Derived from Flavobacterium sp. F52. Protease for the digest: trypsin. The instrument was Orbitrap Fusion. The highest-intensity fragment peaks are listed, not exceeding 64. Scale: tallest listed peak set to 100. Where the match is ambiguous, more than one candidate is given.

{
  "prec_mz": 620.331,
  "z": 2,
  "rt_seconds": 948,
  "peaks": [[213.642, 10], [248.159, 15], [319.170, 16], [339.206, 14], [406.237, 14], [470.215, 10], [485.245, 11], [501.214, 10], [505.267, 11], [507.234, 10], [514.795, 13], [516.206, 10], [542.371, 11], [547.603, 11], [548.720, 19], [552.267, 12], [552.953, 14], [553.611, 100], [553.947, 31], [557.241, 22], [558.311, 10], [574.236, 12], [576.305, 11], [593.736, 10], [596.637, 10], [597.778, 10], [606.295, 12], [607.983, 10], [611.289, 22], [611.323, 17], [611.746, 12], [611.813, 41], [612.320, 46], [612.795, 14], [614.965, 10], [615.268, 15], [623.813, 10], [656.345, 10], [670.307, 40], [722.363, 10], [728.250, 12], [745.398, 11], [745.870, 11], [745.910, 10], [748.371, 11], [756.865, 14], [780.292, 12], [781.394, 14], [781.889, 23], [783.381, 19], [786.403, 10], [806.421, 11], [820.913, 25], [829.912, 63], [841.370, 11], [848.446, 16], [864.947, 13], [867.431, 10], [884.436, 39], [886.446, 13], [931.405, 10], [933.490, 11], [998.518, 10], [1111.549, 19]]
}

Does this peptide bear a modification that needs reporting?
No, none to report.

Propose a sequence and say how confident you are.
KNITIYDTSGK
Assignment confidence: 99%
Close rivals: none in contention

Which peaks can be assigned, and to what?
612.320: parent-NH3^2+ iso1
611.813: parent-NH3^2+
670.307: y6
884.436: y8
1111.549: y10
783.381: y7
611.323: parent-H2O^2+
848.446: b7
339.206: b3-NH3
507.234: y5

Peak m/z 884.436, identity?
The signal at m/z 884.436 is annotated y8: the last 8 residues (TIYDTSGK), charge 1+.

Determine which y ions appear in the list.
y5, y6, y7, y8 and y10.

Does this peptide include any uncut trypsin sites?
Number missed: 1, directly after K1.

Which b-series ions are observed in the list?
b7.